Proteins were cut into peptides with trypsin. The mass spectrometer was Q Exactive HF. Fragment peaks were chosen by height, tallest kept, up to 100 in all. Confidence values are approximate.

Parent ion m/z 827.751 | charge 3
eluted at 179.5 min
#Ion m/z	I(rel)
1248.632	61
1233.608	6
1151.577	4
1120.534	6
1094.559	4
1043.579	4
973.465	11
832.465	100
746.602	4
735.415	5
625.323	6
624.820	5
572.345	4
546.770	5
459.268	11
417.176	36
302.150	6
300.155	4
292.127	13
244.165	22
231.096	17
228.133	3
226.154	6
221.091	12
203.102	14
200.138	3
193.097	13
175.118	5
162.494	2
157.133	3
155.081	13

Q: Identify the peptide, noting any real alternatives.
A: TETDNGKINFIPGFDPYIGNIR (confident, 99%)

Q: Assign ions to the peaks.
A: 155.081: int(PG), 175.118: y1+, 200.138: int(IN-CO), 203.102: a2+, 228.133: int(IN), 231.096: b2+, 302.150: int(PGF), 417.176: int(PGFD), 459.268: y4+, 572.345: y5+, 624.820: y11++, 625.323: y11++ isotope, 735.415: y6+, 832.465: y7+, 973.465: b9+, 1094.559: y9+, 1120.534: b10+, 1151.577: y10+, 1233.608: b11+, 1248.632: y11+

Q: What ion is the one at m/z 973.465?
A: That's b9+ at m/z 973.465, in other words the first 9 residues (TETDNGKIN), charge 1+.